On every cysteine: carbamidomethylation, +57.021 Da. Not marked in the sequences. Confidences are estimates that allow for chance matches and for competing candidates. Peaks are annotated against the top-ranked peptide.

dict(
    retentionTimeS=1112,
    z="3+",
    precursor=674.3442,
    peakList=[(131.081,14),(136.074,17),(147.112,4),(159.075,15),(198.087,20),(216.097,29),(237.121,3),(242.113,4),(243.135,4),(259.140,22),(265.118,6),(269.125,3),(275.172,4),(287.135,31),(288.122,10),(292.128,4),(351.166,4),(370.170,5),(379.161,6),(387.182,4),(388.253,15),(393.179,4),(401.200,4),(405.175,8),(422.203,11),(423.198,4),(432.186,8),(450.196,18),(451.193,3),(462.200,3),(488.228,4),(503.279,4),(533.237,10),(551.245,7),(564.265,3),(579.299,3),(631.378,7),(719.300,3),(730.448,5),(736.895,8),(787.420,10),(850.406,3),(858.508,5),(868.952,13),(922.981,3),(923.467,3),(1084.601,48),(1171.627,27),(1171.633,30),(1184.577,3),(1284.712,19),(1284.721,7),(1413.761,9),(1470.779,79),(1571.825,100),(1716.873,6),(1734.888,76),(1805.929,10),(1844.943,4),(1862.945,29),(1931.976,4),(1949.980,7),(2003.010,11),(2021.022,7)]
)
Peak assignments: y1 +K = 147.112, y3 +GA = 275.172, y4 +L = 388.253, y5 +D = 503.279, y6 +K = 631.378, y7 +V = 730.448, y8 +Q = 858.508, y10 +PE = 1084.601, y11 +S = 1171.633, y12 +I = 1284.712, y13 +E = 1413.761, y14 +G = 1470.779, y15 +T = 1571.825, y16 +Y = 1734.888, y17 +A = 1805.929, y18 +G = 1862.945, y19 +S = 1949.980, b2 +AS = 159.075, b3 +G = 216.097, b4 +A = 287.135, b5 +Y = 450.196, b6 +T = 551.245, y5-H2O 2+ = 243.135, y16-H2O = 1716.873, y18-H2O = 1844.943, y18-H2O 2+ = 922.981, y18-NH3 2+ = 923.467, y19-H2O = 1931.976, b3-H2O = 198.087, b4-H2O = 269.125, b5-H2O = 432.186, b6-H2O = 533.237, b8-H2O = 719.300, a2 = 131.081, a4 = 259.140, a5 = 422.203, precursor = 2021.022, internal-YT-CO = 237.121, internal-YT = 265.118, internal-GAY = 292.128, internal-SGAY = 379.161, internal-GAYT = 393.179, internal-TGEI = 401.200, imm. Y = 136.074
Proposed sequence: ASGAYTGEISPEQVKDLGAK (prob. 99%)
Modified residues: none; Precursor mass error: -0.3 ppm; Bond coverage: 17 of 19

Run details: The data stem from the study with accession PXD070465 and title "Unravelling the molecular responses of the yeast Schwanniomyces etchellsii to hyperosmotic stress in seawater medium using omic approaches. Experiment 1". Experimental condition: organism: Schwanniomyces etchellsii; strain: CECT 11406; material: yeast cells. Digested with trypsin. These spectra were measured on TripleTOF 6600+.